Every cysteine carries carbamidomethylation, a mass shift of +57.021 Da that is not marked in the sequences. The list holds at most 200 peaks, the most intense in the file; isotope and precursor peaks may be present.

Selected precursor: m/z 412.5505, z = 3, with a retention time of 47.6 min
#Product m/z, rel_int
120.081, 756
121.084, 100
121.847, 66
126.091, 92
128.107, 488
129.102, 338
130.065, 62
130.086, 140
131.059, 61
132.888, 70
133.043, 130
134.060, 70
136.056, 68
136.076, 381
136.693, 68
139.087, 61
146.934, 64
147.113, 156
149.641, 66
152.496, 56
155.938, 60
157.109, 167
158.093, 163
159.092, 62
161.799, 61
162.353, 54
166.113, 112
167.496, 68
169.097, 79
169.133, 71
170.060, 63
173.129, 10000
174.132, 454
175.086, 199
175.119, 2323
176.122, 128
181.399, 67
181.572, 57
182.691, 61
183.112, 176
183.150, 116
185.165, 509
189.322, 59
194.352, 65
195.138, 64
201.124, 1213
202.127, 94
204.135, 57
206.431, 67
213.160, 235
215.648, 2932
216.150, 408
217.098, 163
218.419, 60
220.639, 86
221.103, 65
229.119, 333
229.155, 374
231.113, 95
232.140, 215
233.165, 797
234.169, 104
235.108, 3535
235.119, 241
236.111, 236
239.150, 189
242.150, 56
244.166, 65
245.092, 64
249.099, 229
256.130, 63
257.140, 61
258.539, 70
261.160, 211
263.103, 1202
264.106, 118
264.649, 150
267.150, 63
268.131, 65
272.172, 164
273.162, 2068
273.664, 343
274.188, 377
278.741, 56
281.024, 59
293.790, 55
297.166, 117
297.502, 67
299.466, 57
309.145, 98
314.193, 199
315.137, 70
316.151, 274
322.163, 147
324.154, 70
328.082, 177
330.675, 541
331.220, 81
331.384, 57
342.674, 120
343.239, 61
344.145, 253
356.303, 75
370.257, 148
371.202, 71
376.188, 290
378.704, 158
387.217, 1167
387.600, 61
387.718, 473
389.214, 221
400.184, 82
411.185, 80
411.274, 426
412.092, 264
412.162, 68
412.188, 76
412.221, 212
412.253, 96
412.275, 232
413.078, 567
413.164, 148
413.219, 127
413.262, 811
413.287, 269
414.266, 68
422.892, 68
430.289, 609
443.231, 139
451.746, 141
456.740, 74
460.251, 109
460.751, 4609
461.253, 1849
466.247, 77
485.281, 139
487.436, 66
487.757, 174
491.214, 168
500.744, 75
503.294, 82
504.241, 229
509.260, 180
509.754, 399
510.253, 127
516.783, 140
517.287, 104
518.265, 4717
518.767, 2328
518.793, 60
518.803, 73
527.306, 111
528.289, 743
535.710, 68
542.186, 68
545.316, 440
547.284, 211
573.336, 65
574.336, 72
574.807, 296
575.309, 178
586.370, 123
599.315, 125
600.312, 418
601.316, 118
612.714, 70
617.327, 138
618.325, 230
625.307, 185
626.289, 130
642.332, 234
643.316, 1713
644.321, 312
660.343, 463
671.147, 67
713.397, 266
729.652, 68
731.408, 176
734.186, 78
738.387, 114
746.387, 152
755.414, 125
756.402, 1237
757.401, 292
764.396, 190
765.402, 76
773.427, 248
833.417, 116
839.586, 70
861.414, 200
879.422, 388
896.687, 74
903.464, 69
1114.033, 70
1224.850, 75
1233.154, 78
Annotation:
* 120.081 = immonium F
* 121.084 = immonium F isotope
* 157.109 = y1-18
* 158.093 = y1-17
* 166.113 = y2(2+)
* 173.129 = a2
* 174.132 = a2 isotope
* 175.119 = y1
* 176.122 = y1 isotope
* 183.112 = b2-18
* 201.124 = b2
* 202.127 = b2 isotope
* 215.648 = y3(2+)
* 216.150 = y3(2+) isotope
* 229.119 = int. LD
* 233.165 = int. FL-28
* 234.169 = int. FL-28 isotope
* 235.108 = int. DF-28
* 236.111 = int. DF-28 isotope
* 261.160 = int. FL
* 263.103 = int. DF
* 264.106 = int. DF isotope
* 264.649 = y4-17(2+)
* 273.162 = y4(2+)
* 273.664 = y4(2+) isotope
* 314.193 = y2-17
* 316.151 = b3
* 322.163 = y5-17(2+)
* 330.675 = y5(2+)
* 331.220 = y2
* 344.145 = int. LDD
* 371.202 = int. DVR
* 376.188 = int. LDF
* 378.704 = y6-17(2+)
* 387.217 = y6(2+)
* 387.718 = y6(2+) isotope
* 412.275 = y3-18
* 430.289 = y3
* 451.746 = y7-18(2+)
* 460.751 = y7(2+)
* 461.253 = y7(2+) isotope
* 491.214 = int. DFLD
* 509.260 = y8-18(2+)
* 509.754 = y8-17(2+)
* 510.253 = y8-17(2+) isotope
* 518.265 = y8(2+)
* 518.767 = y8(2+) isotope
* 527.306 = y4-18
* 528.289 = y4-17
* 545.316 = y4
* 574.807 = y9(2+)
* 575.309 = y9(2+) isotope
* 618.325 = p(2+)
* 642.332 = y5-18
* 643.316 = y5-17
* 644.321 = y5-17 isotope
* 660.343 = y5
* 755.414 = y6-18
* 756.402 = y6-17
* 757.401 = y6-17 isotope
* 773.427 = y6
* 903.464 = y7-17
Peptide: SLDFLDDVRR (almost certain, 99%)
Monoisotopic mass: 1234.6306 Da
Intensity explained: 75%
Bond coverage: 9 of 9
Protein: Signal peptidase complex catalytic subunit SEC11A (SEC11A, P67812)
Protein positions: 3-12
Organism: Homo sapiens

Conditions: Species: Homo sapiens. Experimental condition: clinical group: histologically normal; time: adult; material: monocytes; extract: basic reversed-phase peptide fractionation; method: basic reversed-phase fractionation, LTQ Orbitrap Elite; fraction: 09. The data were collected using HCD fragmentation.